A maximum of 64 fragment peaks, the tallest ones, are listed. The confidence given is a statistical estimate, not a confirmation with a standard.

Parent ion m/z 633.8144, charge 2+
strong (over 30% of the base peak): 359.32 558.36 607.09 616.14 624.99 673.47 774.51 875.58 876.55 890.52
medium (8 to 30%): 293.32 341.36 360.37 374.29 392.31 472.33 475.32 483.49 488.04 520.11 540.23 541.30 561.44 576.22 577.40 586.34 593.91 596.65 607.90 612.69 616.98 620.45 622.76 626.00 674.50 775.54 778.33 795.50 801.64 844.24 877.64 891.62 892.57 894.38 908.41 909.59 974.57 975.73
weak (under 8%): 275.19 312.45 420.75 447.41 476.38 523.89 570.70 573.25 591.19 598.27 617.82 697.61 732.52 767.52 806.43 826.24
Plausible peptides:
1. EYVTTSNLPDK [high]
Error: +0.2 ppm | Share of listed intensity explained: 53% | Precursor neutral mass: 1265.614 Da | Residues the ladder does not order: E1-Y2, P9-K11
Fragment assignments: y3 (359.32), y4 (472.33), y5 (586.34), y6 (673.47), y7 (774.51), y8 (875.58), y9 (974.57), y9++ (488.04), b2 (293.32), b3 (392.31), b7 (795.50), b8 (908.41), b2-H2O (275.19), b3-H2O (374.29), b4-H2O (475.32), b7-NH3 (778.33), b8-H2O (890.52), a7 (767.52), parent-H2O++ (624.99), y3 M+1 (360.37), y7 M+1 (775.54), y8 M+1 (876.55), b8-H2O M+1 (891.62), b8 M+1 (909.59), y9 M+1 (975.73)

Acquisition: Species in the dataset: Bathymodiolus thermophilus and Bathymodiolus azoricus. Sample conditions: material: gill tissue. Proteins were subjected to digestion with trypsin. MS2 resolution: low (0.5 m/z tolerance).